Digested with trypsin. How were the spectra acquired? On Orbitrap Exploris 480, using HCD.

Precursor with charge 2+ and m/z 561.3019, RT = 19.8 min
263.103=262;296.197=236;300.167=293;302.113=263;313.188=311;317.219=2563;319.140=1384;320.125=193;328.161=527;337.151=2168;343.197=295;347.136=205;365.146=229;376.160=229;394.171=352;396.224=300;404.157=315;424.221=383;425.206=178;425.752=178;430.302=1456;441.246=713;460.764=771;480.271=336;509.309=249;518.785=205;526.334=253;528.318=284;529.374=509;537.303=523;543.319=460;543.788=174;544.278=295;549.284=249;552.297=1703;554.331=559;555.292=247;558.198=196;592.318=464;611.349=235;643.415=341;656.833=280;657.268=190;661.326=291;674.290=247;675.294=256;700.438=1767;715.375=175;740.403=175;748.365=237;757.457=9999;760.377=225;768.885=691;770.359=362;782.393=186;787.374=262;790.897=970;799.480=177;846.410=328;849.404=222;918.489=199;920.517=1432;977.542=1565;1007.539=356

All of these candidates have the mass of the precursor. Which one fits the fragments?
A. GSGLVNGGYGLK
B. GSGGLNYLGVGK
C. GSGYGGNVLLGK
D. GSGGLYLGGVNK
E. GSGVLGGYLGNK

C
Matching the b and y ions to the spectrum gives 5 for A, 3 for B, 10 for C, 3 for D and 3 for E.

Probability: 0.99
Fragment ions: 317.219 y3; 328.161 int GGNV; 337.151 a4; 347.136 b4-H2O; 365.146 b4; 404.157 b5-H2O; 430.302 y4; 460.764 y9++; 529.374 y5; 552.297 p-H2O++; 643.415 y6; 674.290 b8-H2O; 700.438 y7; 757.457 y8; 787.374 b9-H2O; 920.517 y9; 977.542 y10